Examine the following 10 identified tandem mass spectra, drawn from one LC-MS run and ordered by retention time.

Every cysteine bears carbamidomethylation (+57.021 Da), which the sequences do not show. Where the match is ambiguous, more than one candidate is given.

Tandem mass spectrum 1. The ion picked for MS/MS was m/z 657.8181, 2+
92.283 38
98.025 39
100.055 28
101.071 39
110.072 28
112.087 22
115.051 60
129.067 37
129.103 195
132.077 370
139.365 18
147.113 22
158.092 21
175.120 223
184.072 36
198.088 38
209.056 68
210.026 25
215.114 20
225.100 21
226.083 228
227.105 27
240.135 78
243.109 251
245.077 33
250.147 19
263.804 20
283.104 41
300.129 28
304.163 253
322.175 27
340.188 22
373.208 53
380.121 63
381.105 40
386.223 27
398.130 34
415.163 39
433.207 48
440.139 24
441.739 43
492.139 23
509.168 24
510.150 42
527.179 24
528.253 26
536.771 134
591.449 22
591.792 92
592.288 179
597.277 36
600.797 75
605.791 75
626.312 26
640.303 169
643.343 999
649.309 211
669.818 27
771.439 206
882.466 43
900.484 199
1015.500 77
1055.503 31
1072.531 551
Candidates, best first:
1) NQGDEKPLEER (confidence 99%)
Monoisotopic mass: 1313.6212 Da
Residues whose order the peaks leave open: P7-L8
Fragment annotation: 101.071 -> Imm-Q, 112.087 -> Imm-R-NH3, 158.092 -> y1-NH3+, 175.120 -> y1+, 215.114 -> a2+, 225.100 -> b2-H2O+, 226.083 -> b2-NH3+, 243.109 -> b2+, 245.077 -> DE internal, 283.104 -> b3-NH3+, 300.129 -> b3+, 304.163 -> y2+, 322.175 -> y5++, 340.188 -> PLE internal, 386.223 -> y6++, 398.130 -> b4-NH3+, 415.163 -> b4+, 433.207 -> y3+, 441.739 -> y7-H2O++, 527.179 -> b5-NH3+, 528.253 -> y9-NH3++, 536.771 -> y9++, 591.792 -> y10-H2O++, 592.288 -> y10-NH3++, 600.797 -> y10++, 626.312 -> y5-NH3+, 643.343 -> y5+, 649.309 -> parent-NH3++, 771.439 -> y6+, 882.466 -> y7-H2O+, 900.484 -> y7+, 1015.500 -> y8+, 1055.503 -> y9-NH3+, 1072.531 -> y9+

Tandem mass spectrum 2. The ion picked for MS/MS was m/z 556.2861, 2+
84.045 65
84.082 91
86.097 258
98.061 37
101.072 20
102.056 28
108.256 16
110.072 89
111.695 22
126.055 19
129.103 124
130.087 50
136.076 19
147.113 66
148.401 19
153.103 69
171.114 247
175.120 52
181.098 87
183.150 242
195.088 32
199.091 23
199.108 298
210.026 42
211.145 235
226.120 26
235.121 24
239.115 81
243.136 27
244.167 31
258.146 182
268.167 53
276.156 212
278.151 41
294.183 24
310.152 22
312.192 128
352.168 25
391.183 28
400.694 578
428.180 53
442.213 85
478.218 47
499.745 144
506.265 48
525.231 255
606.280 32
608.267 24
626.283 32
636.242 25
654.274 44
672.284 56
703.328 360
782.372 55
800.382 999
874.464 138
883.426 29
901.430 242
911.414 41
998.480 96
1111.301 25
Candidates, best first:
1) LPTPPQSDEK (confidence 99%)
Monoisotopic mass: 1110.5557 Da
Residues whose order the peaks leave open: none
Fragment annotation: 84.045 -> Imm-E-H2O, 84.082 -> Imm-K-NH3, 86.097 -> Imm-L/I, 101.072 -> Imm-Q, 102.056 -> Imm-E, 129.103 -> y1-H2O+, 130.087 -> y1-NH3+, 147.113 -> y1+, 171.114 -> PT-CO internal, 181.098 -> PT-H2O internal, 183.150 -> a2+, 199.108 -> PT internal, 211.145 -> b2+, 226.120 -> PQ internal, 258.146 -> y2-H2O+, 276.156 -> y2+, 294.183 -> b3-H2O+, 312.192 -> b3+, 352.168 -> y6++, 391.183 -> y3+, 400.694 -> y7++, 428.180 -> PQSD internal, 442.213 -> y8-H2O++, 478.218 -> y4+, 499.745 -> y9++, 525.231 -> PPQSD internal, 606.280 -> y5+, 654.274 -> PPQSDE internal, 703.328 -> y6+, 782.372 -> y7-H2O+, 800.382 -> y7+, 883.426 -> y8-H2O+, 901.430 -> y8+, 998.480 -> y9+

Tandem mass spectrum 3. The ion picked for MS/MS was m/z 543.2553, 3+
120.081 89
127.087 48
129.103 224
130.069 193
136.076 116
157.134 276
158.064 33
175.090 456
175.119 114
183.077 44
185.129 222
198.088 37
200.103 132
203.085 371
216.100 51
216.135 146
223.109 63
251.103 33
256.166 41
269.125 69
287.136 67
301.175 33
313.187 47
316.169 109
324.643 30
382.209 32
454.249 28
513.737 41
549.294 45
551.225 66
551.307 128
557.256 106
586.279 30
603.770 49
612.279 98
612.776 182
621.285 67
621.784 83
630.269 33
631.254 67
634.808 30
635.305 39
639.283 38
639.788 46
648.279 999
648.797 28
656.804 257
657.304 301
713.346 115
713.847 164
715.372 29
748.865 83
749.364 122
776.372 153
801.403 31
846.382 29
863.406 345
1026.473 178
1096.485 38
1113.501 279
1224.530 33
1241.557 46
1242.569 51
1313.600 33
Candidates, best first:
1) MALAQSYSKPSCER (confidence 99%)
Monoisotopic mass: 1626.7494 Da
Residues whose order the peaks leave open: S11-E13
Fragment annotation: 136.076 -> Imm-Y, 157.134 -> AL-CO internal, 175.090 -> a2+, 175.119 -> y1+, 185.129 -> AL internal, 198.088 -> QS-H2O internal, 200.103 -> AQ internal, 203.085 -> b2+, 216.100 -> QS internal, 216.135 -> SK internal, 223.109 -> SY-CO internal, 251.103 -> SY internal, 256.166 -> ALA internal, 287.136 -> y2-NH3+, 313.187 -> LAQ internal, 316.169 -> b3+, 324.643 -> y5++, 513.737 -> y8++, 551.225 -> y4+, 557.256 -> y9++, 612.279 -> y10-H2O++, 612.776 -> y10-NH3++, 621.285 -> y10++, 621.784 -> y10++ 13C, 630.269 -> y5-H2O+, 631.254 -> y5-NH3+, 648.279 -> y5+, 656.804 -> y11++, 657.304 -> y11++ 13C, 713.346 -> y12++, 713.847 -> y12++ 13C, 748.865 -> y13++, 749.364 -> y13++ 13C, 776.372 -> y6+, 846.382 -> y7-NH3+, 863.406 -> y7+, 1026.473 -> y8+, 1096.485 -> y9-NH3+, 1113.501 -> y9+, 1224.530 -> y10-NH3+, 1241.557 -> y10+, 1242.569 -> y10+ 13C

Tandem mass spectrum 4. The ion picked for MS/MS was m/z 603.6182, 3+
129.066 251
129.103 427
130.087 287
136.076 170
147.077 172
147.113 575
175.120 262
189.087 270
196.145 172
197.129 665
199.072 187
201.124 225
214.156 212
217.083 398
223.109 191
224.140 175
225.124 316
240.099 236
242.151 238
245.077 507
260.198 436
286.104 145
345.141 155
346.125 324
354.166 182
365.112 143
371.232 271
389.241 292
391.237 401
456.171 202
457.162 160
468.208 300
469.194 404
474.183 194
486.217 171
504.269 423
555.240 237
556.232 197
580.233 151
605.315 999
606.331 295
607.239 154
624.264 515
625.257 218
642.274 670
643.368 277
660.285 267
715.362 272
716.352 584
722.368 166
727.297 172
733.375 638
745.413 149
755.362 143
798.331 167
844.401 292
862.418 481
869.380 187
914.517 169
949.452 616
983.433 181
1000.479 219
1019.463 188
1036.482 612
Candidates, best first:
1) QLEDSSLSSEQTDEIK (confidence 99%)
Monoisotopic mass: 1807.8323 Da
Residues whose order the peaks leave open: Q1-L2, E3-D4
Fragment annotation: 129.103 -> y1-H2O+, 130.087 -> y1-NH3+, 147.113 -> y1+, 189.087 -> SE-CO internal, 199.072 -> SE-H2O internal, 201.124 -> SL internal, 214.156 -> a2+, 217.083 -> SE internal, 224.140 -> b2-H2O+, 225.124 -> b2-NH3+, 242.151 -> b2+, 245.077 -> ED internal, 260.198 -> y2+, 345.141 -> SEQ internal, 346.125 -> TDE internal, 354.166 -> b3-NH3+, 371.232 -> y3-H2O+, 389.241 -> y3+, 468.208 -> b4-H2O+, 469.194 -> b4-NH3+, 474.183 -> EQTD internal, 486.217 -> b4+, 504.269 -> y4+, 555.240 -> b5-H2O+, 556.232 -> b5-NH3+, 605.315 -> y5+, 642.274 -> b6-H2O+, 660.285 -> b6+, 715.362 -> y6-H2O+, 716.352 -> y6-NH3+, 733.375 -> y6+, 755.362 -> b7-H2O+, 844.401 -> y7-H2O+, 862.418 -> y7+, 949.452 -> y8+, 1019.463 -> y9-NH3+, 1036.482 -> y9+

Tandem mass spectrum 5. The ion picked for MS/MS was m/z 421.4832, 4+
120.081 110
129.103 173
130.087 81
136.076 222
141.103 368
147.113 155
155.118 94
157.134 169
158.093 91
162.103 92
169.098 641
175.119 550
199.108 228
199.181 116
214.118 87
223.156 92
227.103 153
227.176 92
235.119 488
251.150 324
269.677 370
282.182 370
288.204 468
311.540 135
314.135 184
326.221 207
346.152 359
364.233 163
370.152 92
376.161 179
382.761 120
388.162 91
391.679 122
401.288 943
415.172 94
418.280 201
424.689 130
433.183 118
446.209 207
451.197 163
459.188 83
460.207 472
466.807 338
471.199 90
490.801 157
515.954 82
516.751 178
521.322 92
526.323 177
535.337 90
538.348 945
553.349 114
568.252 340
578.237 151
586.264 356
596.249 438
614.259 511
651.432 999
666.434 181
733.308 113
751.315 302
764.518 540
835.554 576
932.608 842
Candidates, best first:
1) HPESYHPAILHLLR (confidence 99%)
Monoisotopic mass: 1681.9053 Da
Residues whose order the peaks leave open: E3-S4
Fragment annotation: 136.076 -> Imm-Y, 141.103 -> PA-CO internal, 158.093 -> y1-NH3+, 169.098 -> PA internal, 175.119 -> y1+, 199.108 -> PE-CO internal, 199.181 -> IL-CO internal, 223.156 -> LH-CO internal, 227.103 -> PE internal, 227.176 -> IL internal, 235.119 -> b2+, 251.150 -> LH internal, 269.677 -> y4++, 282.182 -> PAI internal, 288.204 -> y2+, 311.540 -> y8+++, 314.135 -> PES internal, 326.221 -> y5++, 346.152 -> b3-H2O+, 364.233 -> ILH internal, 370.152 -> SYH-H2O internal, 376.161 -> b6++, 382.761 -> y6++, 388.162 -> SYH internal, 401.288 -> y3+, 418.280 -> y7++, 424.689 -> b7++, 433.183 -> b4-H2O+, 451.197 -> b4+, 460.207 -> b8++, 466.807 -> y8++, 515.954 -> y13+++, 516.751 -> b9++, 521.322 -> y4-NH3+, 535.337 -> y9++, 538.348 -> y4+, 586.264 -> a5+, 596.249 -> b5-H2O+, 614.259 -> b5+, 651.432 -> y5+, 733.308 -> b6-H2O+, 751.315 -> b6+, 764.518 -> y6+, 835.554 -> y7+, 932.608 -> y8+

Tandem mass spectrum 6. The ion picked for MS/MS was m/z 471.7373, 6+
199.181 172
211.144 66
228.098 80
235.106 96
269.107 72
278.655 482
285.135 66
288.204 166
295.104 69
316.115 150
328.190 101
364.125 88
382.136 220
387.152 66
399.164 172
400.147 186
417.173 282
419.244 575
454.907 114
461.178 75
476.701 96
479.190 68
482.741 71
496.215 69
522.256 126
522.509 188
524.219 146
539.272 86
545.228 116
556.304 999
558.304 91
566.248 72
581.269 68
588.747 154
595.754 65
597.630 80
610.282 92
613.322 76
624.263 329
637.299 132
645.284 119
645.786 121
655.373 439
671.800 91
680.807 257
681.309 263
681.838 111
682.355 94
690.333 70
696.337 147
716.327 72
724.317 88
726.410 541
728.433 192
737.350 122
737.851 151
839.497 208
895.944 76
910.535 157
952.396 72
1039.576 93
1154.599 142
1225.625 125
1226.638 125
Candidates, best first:
1) TSGNGPLIGTHSGHFHADEALAVHMLR (confidence 99%)
Monoisotopic mass: 2824.3827 Da
Residues whose order the peaks leave open: T1-G5, P6-H11, S12-F15, L26-R27
Fragment annotation: 211.144 -> PL internal, 228.098 -> b3-H2O+, 269.107 -> HM internal, 278.655 -> y4++, 285.135 -> HF internal, 288.204 -> y2+, 316.115 -> ADE internal, 328.190 -> y5++, 387.152 -> ADEA internal, 399.164 -> b5-H2O+, 400.147 -> b5-NH3+, 417.173 -> b5+, 419.244 -> y3+, 454.907 -> y12+++, 496.215 -> b6-H2O+, 539.272 -> y4-NH3+, 556.304 -> y4+, 597.630 -> y16+++, 610.282 -> b7-NH3+, 613.322 -> y11++, 655.373 -> y5+, 726.410 -> y6+, 839.497 -> y7+, 895.944 -> y16++, 910.535 -> y8+, 1039.576 -> y9+, 1154.599 -> y10+, 1225.625 -> y11+, 1226.638 -> y11+ 13C

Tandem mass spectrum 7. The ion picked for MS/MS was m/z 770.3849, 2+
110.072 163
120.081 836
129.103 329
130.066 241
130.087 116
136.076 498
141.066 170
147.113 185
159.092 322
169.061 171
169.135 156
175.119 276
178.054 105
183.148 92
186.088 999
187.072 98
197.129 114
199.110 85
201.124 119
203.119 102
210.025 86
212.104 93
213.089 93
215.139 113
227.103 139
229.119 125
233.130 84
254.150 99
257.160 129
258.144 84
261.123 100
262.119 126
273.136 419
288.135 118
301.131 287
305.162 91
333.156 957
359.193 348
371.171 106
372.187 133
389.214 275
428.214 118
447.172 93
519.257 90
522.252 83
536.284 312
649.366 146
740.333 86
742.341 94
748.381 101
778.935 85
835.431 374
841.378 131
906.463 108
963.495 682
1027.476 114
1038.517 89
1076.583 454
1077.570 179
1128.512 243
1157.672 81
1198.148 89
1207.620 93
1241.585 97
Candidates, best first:
1) ANFMLGAGELFNQK (confidence 99%)
Monoisotopic mass: 1538.7551 Da
Residues whose order the peaks leave open: A1-N2, G8-E9, N12-Q13
Fragment annotation: 120.081 -> Imm-F, 129.103 -> y1-H2O+, 130.087 -> y1-NH3+, 147.113 -> y1+, 169.061 -> b2-NH3+, 186.088 -> b2+, 187.072 -> GE internal, 257.160 -> y2-H2O+, 258.144 -> y2-NH3+, 262.119 -> NF internal, 305.162 -> a3+, 333.156 -> b3+, 372.187 -> y3-NH3+, 389.214 -> y3+, 447.172 -> b4-NH3+, 519.257 -> y4-NH3+, 536.284 -> y4+, 649.366 -> y5+, 835.431 -> y7+, 906.463 -> y8+, 963.495 -> y9+, 1076.583 -> y10+, 1207.620 -> y11+

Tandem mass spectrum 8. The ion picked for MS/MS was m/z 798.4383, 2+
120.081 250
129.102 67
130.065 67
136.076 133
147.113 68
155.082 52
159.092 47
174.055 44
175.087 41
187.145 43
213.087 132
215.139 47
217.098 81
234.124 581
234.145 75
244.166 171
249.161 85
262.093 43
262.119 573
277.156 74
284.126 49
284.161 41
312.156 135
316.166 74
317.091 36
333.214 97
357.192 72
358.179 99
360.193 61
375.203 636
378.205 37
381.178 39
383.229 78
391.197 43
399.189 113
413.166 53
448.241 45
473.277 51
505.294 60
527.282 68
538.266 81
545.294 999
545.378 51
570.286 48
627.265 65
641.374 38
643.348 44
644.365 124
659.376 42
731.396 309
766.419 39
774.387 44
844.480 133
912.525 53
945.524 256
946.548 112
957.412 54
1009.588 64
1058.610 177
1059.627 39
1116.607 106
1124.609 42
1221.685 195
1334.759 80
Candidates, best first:
1) NFIYLTISVPDVSK (confidence 99%)
Monoisotopic mass: 1594.8607 Da
Residues whose order the peaks leave open: N1-F2
Fragment annotation: 120.081 -> Imm-F, 129.102 -> y1-H2O+, 136.076 -> Imm-Y, 147.113 -> y1+, 187.145 -> LT-CO internal, 213.087 -> PD internal, 215.139 -> LT internal, 234.124 -> a2+, 234.145 -> y2+, 249.161 -> IY-CO internal, 262.119 -> b2+, 277.156 -> IY internal, 284.161 -> SVP internal, 312.156 -> VPD internal, 333.214 -> y3+, 357.192 -> b3-H2O+, 358.179 -> b3-NH3+, 360.193 -> YLT-H2O internal, 375.203 -> b3+, 378.205 -> YLT internal, 399.189 -> SVPD internal, 448.241 -> y4+, 527.282 -> y5-H2O+, 538.266 -> b4+, 545.294 -> y5+, 644.365 -> y6+, 659.376 -> y12-NH3++, 731.396 -> y7+, 844.480 -> y8+, 945.524 -> y9+, 1058.610 -> y10+, 1221.685 -> y11+, 1334.759 -> y12+

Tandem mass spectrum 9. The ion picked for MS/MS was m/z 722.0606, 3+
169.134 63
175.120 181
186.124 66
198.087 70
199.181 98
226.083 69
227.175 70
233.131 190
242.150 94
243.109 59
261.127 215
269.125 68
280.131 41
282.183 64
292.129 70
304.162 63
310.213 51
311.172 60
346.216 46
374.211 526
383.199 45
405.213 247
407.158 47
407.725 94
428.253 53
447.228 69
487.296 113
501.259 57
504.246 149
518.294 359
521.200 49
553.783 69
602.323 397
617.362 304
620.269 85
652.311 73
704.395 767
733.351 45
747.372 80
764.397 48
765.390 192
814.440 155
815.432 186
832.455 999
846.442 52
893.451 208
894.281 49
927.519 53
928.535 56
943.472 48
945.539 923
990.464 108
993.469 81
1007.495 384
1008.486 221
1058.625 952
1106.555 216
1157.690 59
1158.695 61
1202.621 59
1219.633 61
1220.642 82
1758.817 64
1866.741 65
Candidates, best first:
1) M[Oxidation]LLLDYQNVLIQSVLTER (confidence 99%)
Monoisotopic mass: 2163.1609 Da
Residues whose order the peaks leave open: M1-L2
Fragment annotation: 175.120 -> y1+, 199.181 -> LL-CO internal, 227.175 -> LL internal, 233.131 -> a2+, 242.150 -> IQ internal, 243.109 -> QN internal, 261.127 -> b2+, 292.129 -> YQ internal, 304.162 -> y2+, 310.213 -> b3-CH4SO+, 346.216 -> a3+, 374.211 -> b3+, 405.213 -> y3+, 407.158 -> DYQ internal, 407.725 -> y7-H2O++, 428.253 -> IQSV internal, 487.296 -> b4+, 518.294 -> y4+, 521.200 -> DYQN internal, 602.323 -> b5+, 617.362 -> y5+, 704.395 -> y6+, 747.372 -> b6-H2O+, 765.390 -> b6+, 814.440 -> y7-H2O+, 815.432 -> y7-NH3+, 832.455 -> y7+, 893.451 -> b7+, 927.519 -> y8-H2O+, 945.539 -> y8+, 990.464 -> b8-NH3+, 1007.495 -> b8+, 1058.625 -> y9+, 1106.555 -> b9+, 1157.690 -> y10+, 1158.695 -> y10+ 13C, 1202.621 -> b10-NH3+, 1219.633 -> b10+, 1220.642 -> b10+ 13C

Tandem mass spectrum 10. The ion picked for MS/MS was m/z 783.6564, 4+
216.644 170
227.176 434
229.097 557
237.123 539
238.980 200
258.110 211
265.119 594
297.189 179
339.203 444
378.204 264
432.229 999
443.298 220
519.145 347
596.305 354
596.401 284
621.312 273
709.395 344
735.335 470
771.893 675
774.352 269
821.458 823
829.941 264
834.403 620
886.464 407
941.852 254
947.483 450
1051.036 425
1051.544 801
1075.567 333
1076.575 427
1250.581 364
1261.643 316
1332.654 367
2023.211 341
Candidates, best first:
1) TYIICENDQLLLLPLQEQLVDSTPGMK (confidence 90%)
Monoisotopic mass: 3130.5930 Da
Residues whose order the peaks leave open: T1-Y2, I4-L10, P14-L15, Q16-Q18, D21-T23, P24-K27
Fragment annotation: 237.123 -> a2+, 265.119 -> b2+, 339.203 -> PLQ internal, 378.204 -> b3+, 432.229 -> y4+, 596.305 -> PLQEQ internal, 735.335 -> y7+, 771.893 -> y14++, 834.403 -> y8+, 947.483 -> y9+, 1250.581 -> b10+, 1332.654 -> y12+

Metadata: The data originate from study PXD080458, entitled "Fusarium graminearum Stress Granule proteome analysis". The sample is from Fusarium graminearum. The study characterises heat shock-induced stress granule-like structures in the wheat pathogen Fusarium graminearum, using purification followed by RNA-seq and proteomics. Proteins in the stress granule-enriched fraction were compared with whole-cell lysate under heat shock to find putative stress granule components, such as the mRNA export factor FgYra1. Stress granule-enriched fraction separated by SDS-PAGE; bands excised and trypsin digested; EASY-nLC-1000 with PepMap C18, 90 min gradient; Q Exactive, positive mode, data-dependent top-10 HCD. Conditions of this sample: extract: stress granule-enriched fraction. Peptides were produced with trypsin as the protease. The instrument in this experiment was Q Exactive.